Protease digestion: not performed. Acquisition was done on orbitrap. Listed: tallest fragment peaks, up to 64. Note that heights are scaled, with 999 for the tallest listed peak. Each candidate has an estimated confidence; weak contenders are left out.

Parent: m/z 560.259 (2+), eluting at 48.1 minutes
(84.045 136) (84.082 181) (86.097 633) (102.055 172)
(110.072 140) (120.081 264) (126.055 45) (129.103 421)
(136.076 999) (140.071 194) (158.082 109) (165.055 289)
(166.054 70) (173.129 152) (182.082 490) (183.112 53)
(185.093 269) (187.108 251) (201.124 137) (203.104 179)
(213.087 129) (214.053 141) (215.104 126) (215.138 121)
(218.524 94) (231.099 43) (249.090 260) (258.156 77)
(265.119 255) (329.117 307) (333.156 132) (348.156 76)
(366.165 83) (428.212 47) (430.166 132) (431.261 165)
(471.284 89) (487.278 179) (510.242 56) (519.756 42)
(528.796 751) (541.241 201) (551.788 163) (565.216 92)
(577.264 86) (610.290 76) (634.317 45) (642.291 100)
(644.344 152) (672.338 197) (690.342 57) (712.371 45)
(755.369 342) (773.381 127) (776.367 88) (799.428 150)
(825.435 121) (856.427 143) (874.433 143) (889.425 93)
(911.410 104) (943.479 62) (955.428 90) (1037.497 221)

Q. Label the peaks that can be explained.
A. [(84.045, "imm(E-H2O)"), (84.082, "imm(K-NH3)"), (86.097, "imm(L/I)"), (102.055, "a1+"), (136.076, "imm(Y)"), (182.082, "y1+"), (203.104, "a2+"), (213.087, "b2-H2O+"), (215.104, "b4-NH3++"), (231.099, "b2+"), (265.119, "y2-CH4SO+"), (329.117, "y2+"), (366.165, "y3-CH4SO+"), (428.212, "b4-H2O+"), (430.166, "y3+"), (577.264, "b5+"), (610.290, "y5-CH4SO+"), (672.338, "b6-H2O+"), (690.342, "b6+"), (773.381, "b7-H2O+"), (874.433, "b8-CH4SO+"), (889.425, "y7+")]

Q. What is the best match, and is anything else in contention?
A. ETSKMITM[Oxidation]Y [almost certain, 99%]

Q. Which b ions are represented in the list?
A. b2, b5 and b6.